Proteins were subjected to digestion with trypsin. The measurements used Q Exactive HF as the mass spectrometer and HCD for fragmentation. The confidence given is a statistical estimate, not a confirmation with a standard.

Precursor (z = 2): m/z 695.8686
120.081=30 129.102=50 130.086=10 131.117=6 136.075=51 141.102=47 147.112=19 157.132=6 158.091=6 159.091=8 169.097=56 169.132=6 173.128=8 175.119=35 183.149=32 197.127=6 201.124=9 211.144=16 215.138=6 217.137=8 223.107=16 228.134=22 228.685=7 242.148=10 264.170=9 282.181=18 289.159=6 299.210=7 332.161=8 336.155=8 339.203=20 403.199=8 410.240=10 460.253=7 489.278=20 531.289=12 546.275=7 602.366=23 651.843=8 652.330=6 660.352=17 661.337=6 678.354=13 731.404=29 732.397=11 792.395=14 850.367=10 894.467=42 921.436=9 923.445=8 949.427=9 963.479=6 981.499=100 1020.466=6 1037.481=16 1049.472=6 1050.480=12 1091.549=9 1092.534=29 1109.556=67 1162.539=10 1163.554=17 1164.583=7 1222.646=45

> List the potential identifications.
1) APLQSYELSINR [99%]

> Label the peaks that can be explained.
y1+ at 175.119 | y2+ at 289.159 | y4+ at 489.278 | y5+ at 602.366 | y6+ at 731.404 | y7+ at 894.467 | y8+ at 981.499 | y9+ at 1109.556 | y10+ at 1222.646 | y11++ at 660.352 | b2+ at 169.097 | b3+ at 282.181 | b4+ at 410.240 | y1-NH3+ at 158.091 | y9-H2O+ at 1091.549 | y9-NH3+ at 1092.534 | y9-H2O++ at 546.275 | y11-NH3++ at 651.843 | b3-H2O+ at 264.170 | a2+ at 141.102 | LS-CO internal at 173.128 | PL-CO internal at 183.149 | LS internal at 201.124 | PL internal at 211.144 | IN internal at 228.134 | LQ internal at 242.148 | PLQ internal at 339.203 | immonium Y at 136.075

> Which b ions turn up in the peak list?
b2, b3 and b4.

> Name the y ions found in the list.
y1, y2, y4, y5, y6, y7, y8, y9, y10 and y11.

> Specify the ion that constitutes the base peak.
Identity of m/z 981.499: y8+ - the last 8 residues (SYELSINR), charge 1+.

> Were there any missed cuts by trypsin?
Count: 0.